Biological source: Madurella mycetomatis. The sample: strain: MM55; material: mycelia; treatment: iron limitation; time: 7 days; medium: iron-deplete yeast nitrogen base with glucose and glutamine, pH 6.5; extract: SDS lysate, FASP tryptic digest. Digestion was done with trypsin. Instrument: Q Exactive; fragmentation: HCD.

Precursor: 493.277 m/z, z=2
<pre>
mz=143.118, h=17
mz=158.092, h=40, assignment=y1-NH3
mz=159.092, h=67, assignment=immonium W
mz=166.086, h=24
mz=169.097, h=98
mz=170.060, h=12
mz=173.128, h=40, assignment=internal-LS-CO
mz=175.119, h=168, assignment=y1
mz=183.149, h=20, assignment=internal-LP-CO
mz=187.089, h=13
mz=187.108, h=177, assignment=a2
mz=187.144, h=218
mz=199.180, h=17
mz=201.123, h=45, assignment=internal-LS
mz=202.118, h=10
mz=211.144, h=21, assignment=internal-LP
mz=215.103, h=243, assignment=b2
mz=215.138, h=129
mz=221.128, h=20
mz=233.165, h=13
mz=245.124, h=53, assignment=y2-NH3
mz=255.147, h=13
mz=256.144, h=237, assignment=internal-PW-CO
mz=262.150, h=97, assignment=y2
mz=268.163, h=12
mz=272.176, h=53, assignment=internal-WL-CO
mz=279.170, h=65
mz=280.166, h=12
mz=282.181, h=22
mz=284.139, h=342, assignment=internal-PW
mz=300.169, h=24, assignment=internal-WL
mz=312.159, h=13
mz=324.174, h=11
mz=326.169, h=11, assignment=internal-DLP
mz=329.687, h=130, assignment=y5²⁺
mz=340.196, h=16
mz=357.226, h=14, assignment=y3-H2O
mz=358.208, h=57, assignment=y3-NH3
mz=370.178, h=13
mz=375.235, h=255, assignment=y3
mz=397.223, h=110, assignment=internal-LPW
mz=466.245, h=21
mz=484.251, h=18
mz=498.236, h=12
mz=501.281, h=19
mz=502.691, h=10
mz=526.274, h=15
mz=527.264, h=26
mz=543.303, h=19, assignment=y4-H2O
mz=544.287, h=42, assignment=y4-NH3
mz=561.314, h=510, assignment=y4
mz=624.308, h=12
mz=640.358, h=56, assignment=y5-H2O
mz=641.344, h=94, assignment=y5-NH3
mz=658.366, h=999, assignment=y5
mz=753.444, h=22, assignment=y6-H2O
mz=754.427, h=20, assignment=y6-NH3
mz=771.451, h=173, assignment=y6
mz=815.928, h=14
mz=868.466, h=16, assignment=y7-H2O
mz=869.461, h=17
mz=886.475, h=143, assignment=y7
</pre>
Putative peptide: VDLPWLSR (99%)
Modifications: none | Molecular formula: C46H72N12O12 | Monoisotopic mass: 984.5393 Da | Explained intensity: 82% | Backbone bonds with an ion: 7 of 7 | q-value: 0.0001 | From protein: Isopenicillin N synthase (MMYC01_200574, A0A175WGJ3) | Protein positions: 49-56 | Protein's organism: Madurella mycetomatis